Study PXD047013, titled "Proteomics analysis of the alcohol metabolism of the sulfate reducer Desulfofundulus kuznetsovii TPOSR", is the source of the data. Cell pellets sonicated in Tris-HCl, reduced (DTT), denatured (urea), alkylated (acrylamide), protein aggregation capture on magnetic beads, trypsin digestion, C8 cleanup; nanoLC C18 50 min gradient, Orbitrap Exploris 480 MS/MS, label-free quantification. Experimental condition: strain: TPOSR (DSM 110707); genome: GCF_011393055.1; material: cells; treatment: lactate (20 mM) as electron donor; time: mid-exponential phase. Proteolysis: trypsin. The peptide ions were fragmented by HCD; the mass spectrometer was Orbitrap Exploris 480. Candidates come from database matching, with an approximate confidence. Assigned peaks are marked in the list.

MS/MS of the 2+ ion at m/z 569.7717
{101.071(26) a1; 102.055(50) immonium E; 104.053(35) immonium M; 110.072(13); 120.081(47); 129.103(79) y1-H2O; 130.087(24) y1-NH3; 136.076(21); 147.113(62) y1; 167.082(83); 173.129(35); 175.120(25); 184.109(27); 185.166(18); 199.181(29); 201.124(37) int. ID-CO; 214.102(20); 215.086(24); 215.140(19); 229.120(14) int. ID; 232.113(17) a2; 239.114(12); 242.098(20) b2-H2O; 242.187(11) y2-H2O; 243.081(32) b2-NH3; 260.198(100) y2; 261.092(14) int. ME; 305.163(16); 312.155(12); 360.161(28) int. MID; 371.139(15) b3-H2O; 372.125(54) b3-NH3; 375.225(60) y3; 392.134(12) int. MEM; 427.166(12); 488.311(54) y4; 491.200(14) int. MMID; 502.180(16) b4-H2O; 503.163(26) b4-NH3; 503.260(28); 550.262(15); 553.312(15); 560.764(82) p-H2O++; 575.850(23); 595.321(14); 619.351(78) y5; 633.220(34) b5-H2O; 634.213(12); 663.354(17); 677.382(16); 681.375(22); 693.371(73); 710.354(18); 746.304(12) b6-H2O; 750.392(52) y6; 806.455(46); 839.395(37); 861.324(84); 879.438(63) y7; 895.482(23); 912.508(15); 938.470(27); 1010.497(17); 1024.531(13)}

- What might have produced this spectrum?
  QMEMMIDLK - 0.99